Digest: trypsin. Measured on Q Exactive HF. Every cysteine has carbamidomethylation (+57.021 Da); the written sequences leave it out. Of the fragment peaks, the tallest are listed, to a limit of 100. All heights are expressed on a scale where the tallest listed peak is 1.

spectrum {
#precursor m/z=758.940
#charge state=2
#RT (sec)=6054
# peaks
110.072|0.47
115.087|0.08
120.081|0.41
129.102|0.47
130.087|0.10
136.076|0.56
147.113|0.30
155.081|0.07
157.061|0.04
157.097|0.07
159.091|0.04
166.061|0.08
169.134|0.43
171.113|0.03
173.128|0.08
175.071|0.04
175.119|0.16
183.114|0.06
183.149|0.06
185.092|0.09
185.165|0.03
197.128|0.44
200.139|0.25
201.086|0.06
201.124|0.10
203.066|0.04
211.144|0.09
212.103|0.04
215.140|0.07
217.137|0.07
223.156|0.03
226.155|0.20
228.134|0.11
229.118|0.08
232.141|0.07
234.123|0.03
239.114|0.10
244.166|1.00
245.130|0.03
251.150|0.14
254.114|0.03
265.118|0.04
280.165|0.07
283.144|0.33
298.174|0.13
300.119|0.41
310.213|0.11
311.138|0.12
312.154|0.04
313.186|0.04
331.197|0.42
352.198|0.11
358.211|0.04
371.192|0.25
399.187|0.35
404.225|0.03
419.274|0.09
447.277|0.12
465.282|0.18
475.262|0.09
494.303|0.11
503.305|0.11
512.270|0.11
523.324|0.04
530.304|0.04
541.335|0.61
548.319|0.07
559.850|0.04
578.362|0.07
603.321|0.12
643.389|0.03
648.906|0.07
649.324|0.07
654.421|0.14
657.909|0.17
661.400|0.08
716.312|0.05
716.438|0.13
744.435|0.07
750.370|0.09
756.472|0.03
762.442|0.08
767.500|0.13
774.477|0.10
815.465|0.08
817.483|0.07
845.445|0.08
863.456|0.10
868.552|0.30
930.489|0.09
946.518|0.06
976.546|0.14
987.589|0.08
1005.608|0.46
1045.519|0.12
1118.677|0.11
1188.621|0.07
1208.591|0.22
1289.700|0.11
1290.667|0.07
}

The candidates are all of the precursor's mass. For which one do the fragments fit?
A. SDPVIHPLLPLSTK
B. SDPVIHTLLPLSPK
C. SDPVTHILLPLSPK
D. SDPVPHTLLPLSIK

Which one? B, SDPVIHTLLPLSPK. Per candidate, the matched b and y ions number 12 for A, 19 for B, 15 for C and 7 for D.

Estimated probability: 99%
Fragment matches:
y1: 147.113
y2: 244.166
y3: 331.197
y5: 541.335
y6: 654.421
y7: 767.500
y8: 868.552
y9: 1005.608
y9(2+): 503.305
y10(2+): 559.850
y12(2+): 657.909
b2: 203.066
b3: 300.119
b4: 399.187
b5: 512.270
b6: 649.324
b7: 750.370
b8: 863.456
b9: 976.546
y1-H2O: 129.102
y1-NH3: 130.087
y2-H2O: 226.155
y3-H2O: 313.186
y5-H2O: 523.324
y9-H2O: 987.589
y9-H2O(2+): 494.303
y12-H2O(2+): 648.906
b8-H2O: 845.445
a2: 175.071
a4: 371.192
int. SP-CO: 157.097
int. PV-CO: 169.134
int. LS-CO: 173.128
int. LS-H2O: 183.114
int. LP-CO: 183.149
int. SP: 185.092
int. PV: 197.128
int. LS: 201.124
int. LP: 211.144
int. TL: 215.140
int. IH-CO: 223.156
int. HT: 239.114
int. IH: 251.150
int. PLS-H2O: 280.165
int. PLS: 298.174
int. PVI: 310.213
int. DPV: 312.154
int. IHT: 352.198
int. IHTL: 465.282
int. PVIHT: 548.319
int. PVIHTL: 661.400
imm. H: 110.072